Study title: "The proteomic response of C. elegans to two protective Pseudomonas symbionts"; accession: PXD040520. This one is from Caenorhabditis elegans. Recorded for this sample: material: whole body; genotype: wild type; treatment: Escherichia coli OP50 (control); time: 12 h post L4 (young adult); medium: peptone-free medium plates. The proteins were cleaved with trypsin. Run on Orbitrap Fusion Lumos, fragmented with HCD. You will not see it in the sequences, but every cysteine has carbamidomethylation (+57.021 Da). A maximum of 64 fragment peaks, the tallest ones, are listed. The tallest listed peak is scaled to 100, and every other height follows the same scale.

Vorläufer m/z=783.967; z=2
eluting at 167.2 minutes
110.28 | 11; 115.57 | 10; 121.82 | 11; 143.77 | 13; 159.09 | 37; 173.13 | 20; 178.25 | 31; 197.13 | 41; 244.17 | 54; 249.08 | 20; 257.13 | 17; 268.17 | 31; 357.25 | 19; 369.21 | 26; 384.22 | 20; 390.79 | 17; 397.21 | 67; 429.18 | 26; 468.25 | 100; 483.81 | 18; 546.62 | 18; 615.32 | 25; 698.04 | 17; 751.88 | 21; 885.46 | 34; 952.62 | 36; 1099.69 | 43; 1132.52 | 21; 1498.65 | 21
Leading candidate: [Delta:H(2)C(2)]-LGAEAFAQALLVIPK, probability 90%
Modified residues: an acetaldehyde adduct on the N-terminus
Theoretical neutral mass: 1565.9181 Da
Matched intensity: 58%
Backbone bonds with an ion: 8 of 14
Protein match: T-complex protein 1 subunit zeta (cct-6, P46550)
Observed mass: 1565.919 Da
Stretches of unproven order: L1-G2, A7-A9, L10-V12, P14-K15
Annotated peaks: 197.13: b2, 244.17: y2, 268.17: b3, 357.25: y3, 369.21: a4, 397.21: b4, 468.25: b5, 615.32: b6, 885.46: b9, 952.62: y9, 1099.69: y10